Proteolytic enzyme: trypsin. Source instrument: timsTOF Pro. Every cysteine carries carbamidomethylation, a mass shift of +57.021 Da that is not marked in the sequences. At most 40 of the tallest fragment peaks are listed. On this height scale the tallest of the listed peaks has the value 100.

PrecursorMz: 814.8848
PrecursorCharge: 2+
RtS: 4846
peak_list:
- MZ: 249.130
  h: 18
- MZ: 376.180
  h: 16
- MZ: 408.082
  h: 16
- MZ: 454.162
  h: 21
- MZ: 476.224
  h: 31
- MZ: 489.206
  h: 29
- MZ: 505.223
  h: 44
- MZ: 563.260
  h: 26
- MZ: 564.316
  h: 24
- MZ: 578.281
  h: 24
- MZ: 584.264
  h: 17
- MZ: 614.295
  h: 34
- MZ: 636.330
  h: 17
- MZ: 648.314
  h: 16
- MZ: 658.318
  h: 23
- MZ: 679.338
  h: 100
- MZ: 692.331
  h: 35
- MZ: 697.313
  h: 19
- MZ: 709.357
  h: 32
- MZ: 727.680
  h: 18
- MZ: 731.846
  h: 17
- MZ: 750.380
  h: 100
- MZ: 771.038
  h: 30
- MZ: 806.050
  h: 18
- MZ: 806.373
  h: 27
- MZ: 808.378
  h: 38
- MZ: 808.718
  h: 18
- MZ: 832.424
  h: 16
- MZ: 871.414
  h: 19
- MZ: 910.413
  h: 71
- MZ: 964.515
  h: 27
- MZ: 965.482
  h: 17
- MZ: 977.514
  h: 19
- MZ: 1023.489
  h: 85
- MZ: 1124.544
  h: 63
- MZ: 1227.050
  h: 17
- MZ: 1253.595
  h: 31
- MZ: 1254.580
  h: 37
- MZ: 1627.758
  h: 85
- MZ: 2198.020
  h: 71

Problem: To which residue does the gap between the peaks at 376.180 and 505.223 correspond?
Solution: Subtraction gives 129.043, which matches the residue mass of glutamate (E) (129.043).

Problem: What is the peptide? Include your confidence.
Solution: VEFETLCADLFER [99%]

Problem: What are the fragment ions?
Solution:
mz,ion
564.316,y4
679.338,y5 +D
750.380,y6 +A
910.413,y7 +C
1023.489,y8 +L
1124.544,y9 +T
1253.595,y10 +E
376.180,b3 +VEF
505.223,b4 +E
806.373,precursor-NH3++

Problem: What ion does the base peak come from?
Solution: Ion y5 is the peak at m/z 679.338: the last 5 residues (DLFER), charge 1+.

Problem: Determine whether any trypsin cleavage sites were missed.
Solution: Count: 0.